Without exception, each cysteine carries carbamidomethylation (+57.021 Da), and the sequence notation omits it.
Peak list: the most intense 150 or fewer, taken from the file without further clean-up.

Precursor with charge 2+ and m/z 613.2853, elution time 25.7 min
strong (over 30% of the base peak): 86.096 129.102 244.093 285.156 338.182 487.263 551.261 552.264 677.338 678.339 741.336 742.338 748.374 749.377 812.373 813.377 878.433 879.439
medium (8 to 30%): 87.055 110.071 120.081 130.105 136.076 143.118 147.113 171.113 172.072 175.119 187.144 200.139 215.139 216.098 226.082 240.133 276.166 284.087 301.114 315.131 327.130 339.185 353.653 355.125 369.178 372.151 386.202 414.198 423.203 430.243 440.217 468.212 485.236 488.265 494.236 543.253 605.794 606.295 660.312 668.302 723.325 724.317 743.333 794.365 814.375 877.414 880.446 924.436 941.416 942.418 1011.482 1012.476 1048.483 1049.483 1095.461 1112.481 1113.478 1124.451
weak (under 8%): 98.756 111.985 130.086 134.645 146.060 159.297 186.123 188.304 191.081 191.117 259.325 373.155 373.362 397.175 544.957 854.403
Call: LGNEAW(kyn)GAM(ox)TR (confidence 0.90)
Chemical formula: C50H80N16O18S
Monoisotopic mass: 1224.5557 Da
Error: +0.3 ppm
Matched intensity: 56%
Fragment annotation:
  175.12 y1 +R
  276.17 y2 +T
  423.20 y3 +M(ox)
  494.24 y4 +A
  551.26 y5 +G
  741.34 y6 +W(kyn)
  812.37 y7 +A
  941.42 y8 +E
  1112.48 y10 +GN
  171.11 b2 +LG
  285.16 b3 +N
  414.20 b4 +E
  485.24 b5 +A
  430.24 y4-CH4SO
  487.26 y5-CH4SO
  677.34 y6-CH4SO
  723.33 y6-H2O
  748.37 y7-CH4SO
  794.37 y7-H2O
  877.41 y8-CH4SO
  1048.48 y10-CH4SO
  1095.46 y10-NH3
  397.18 b4-NH3
  468.21 b5-NH3
  143.12 a2
  386.20 a4
  301.11 int. GNE
  315.13 int. NEA
  372.15 int. GNEA
  86.10 Imm-L/I
  87.06 Imm-N
  488.27 y5-CH4SO 13C
  552.26 y5 13C
  678.34 y6-CH4SO 13C
  742.34 y6 13C
  749.38 y7-CH4SO 13C
  813.38 y7 13C
  814.38 y7 13C2
  942.42 y8 13C
  1049.48 y10-CH4SO 13C
  1113.48 y10 13C

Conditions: Sample species: Prevotella intermedia ATCC 25611 = DSM 20706. Protease for the digest: trypsin. MS/MS acquired on Orbitrap Fusion Lumos.